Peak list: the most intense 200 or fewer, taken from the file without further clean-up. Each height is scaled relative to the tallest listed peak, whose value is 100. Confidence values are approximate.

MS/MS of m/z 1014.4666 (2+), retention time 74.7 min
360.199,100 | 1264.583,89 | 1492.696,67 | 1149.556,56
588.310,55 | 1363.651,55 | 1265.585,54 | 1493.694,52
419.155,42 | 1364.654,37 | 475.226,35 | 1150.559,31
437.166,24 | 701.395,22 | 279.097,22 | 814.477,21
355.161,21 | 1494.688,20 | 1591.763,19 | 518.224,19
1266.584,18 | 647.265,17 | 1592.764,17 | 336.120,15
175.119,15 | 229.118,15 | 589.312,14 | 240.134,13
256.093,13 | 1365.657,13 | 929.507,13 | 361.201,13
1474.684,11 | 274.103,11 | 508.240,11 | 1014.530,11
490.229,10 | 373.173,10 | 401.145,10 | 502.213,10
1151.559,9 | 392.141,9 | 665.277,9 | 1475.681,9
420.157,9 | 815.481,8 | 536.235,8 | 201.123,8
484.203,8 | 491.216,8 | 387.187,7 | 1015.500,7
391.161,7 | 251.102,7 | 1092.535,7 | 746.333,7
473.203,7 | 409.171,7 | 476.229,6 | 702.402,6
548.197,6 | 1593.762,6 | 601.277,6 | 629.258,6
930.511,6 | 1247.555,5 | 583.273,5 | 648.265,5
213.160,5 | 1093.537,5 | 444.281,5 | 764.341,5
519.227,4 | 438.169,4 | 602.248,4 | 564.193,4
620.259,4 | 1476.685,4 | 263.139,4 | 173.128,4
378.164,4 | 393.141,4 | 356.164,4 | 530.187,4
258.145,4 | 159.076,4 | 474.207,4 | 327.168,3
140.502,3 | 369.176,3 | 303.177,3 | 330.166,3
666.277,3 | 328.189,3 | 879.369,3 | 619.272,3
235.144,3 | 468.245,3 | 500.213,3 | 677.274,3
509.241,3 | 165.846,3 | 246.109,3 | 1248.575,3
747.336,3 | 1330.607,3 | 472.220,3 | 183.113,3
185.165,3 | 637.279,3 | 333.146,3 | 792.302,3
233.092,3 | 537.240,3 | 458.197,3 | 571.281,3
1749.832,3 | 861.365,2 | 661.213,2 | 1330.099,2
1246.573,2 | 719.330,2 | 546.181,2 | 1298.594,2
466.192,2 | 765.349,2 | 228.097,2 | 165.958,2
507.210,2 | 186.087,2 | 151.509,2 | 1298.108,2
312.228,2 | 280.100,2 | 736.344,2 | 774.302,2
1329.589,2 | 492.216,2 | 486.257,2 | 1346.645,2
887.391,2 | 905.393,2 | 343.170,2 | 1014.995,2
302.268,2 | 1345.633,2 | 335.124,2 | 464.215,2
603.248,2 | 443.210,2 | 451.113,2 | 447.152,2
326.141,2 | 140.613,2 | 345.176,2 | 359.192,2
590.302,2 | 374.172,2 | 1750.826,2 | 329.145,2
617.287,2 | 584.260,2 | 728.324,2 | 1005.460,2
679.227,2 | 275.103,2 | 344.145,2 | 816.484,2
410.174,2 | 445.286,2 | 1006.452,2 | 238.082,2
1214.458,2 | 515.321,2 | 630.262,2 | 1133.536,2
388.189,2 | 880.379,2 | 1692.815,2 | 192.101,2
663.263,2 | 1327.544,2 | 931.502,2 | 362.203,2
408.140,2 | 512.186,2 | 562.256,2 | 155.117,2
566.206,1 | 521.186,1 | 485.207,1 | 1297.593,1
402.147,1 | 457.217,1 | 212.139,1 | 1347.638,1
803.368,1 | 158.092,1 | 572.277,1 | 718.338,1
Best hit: YDGTVEVDGM[Dioxidation]DLILDGQR (prob. 0.90)
Modified residues: dioxidation on M10
Molecular formula: C84H134N22O34S
Calculated monoisotopic mass: 2026.9154 Da
Precursor error: +1.6 ppm
Share of listed intensity explained: 79%
Source protein: Glyceraldehyde-3-phosphate dehydrogenase (GAP, D7FSU9)
Protein positions: 97-114
Species: Ectocarpus siliculosus
Neutral mass: 2026.919 Da
Residues the ladder does not order: Y1-D2
Marked peaks: y_1-NH3 = 158.092 | int GT = 159.076 | int TV-CO = 173.128 | y_1 = 175.119 | int TV-H2O = 183.113 | int GQ = 186.087 | int TV = 201.123 | int VE = 229.118 | int GTV-H2O = 240.134 | a_2 = 251.102 | int DGT-H2O = 256.093 | int GTV = 258.145 | int DGT = 274.103 | b_2 = 279.097 | b_2 isotope = 280.100 | y_2 = 303.177 | int VEV = 328.189 | int TVE = 330.166 | b_3 = 336.120 | y_3-NH3 = 343.170 | int EVD = 344.145 | y_3 = 360.199 | y_3 isotope = 361.201 | y_3 2nd isotope = 362.203 | int DGTV = 373.173 | int DGTV isotope = 374.172 | int GTVE = 387.187 | int GTVE isotope = 388.189 | a_4 = 409.171 | a_4 isotope = 410.174 | b_4-H2O = 419.155 | b_4-H2O isotope = 420.157 | b_4 = 437.166 | b_4 isotope = 438.169 | int DGM[Dioxidation]D = 451.113 | y_4-H2O = 457.217 | y_4-NH3 = 458.197 | y_4 = 475.226 | y_4 isotope = 476.229 | a_5 = 508.240 | a_5 isotope = 509.241 | b_5-H2O = 518.224 | b_5-H2O isotope = 519.227 | b_5 = 536.235 | b_5 isotope = 537.240 | y_5-NH3 = 571.281 | y_5 = 588.310 | y_5 isotope = 589.312 | a_6 = 637.279 | b_6-H2O = 647.265 | b_6-H2O isotope = 648.265 | b_6 = 665.277 | b_6 isotope = 666.277 | y_6 = 701.395 | y_6 isotope = 702.402 | b_7-H2O = 746.333 | b_7-H2O isotope = 747.336 | b_7 = 764.341 | b_7 isotope = 765.349 | y_7 = 814.477 | y_7 isotope = 815.481 | y_7 2nd isotope = 816.484 | b_8-H2O = 861.365 | b_8 = 879.369 | b_8 isotope = 880.379 | y_8 = 929.507 | y_8 isotope = 930.511 | prec-H2O++ = 1005.460 | y_9 = 1092.535 | y_9 isotope = 1093.537 | y_10 = 1149.556 | y_10 isotope = 1150.559 | y_10 2nd isotope = 1151.559 | b_11 = 1214.458 | y_11-H2O = 1246.573 | y_11-NH3 = 1247.555 | y_11 = 1264.583 | y_11 isotope = 1265.585 | y_11 2nd isotope = 1266.584 | b_12 = 1327.544 | y_12-H2O = 1345.633 | y_12-H2O isotope = 1346.645 | y_12-H2O 2nd isotope = 1347.638 | y_12 = 1363.651 | y_12 isotope = 1364.654 | y_12 2nd isotope = 1365.657 | y_13-H2O = 1474.684 | y_13-H2O isotope = 1475.681 | y_13-H2O 2nd isotope = 1476.685 | y_13 = 1492.696 | y_13 isotope = 1493.694 | y_13 2nd isotope = 1494.688 | y_14 = 1591.763 | y_14 isotope = 1592.764 | y_14 2nd isotope = 1593.762 | y_15 = 1692.815 | y_16 = 1749.832 | y_16 isotope = 1750.826

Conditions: Species sampled: Ectocarpus siliculosus. Experimental condition: strain: Ec32; material: histones from isolated nuclei; extract: acid-extracted histones, SDS-PAGE gel band, protease digest. The proteins were cleaved with trypsin. Instrument and fragmentation method: Q Exactive HF-X, HCD.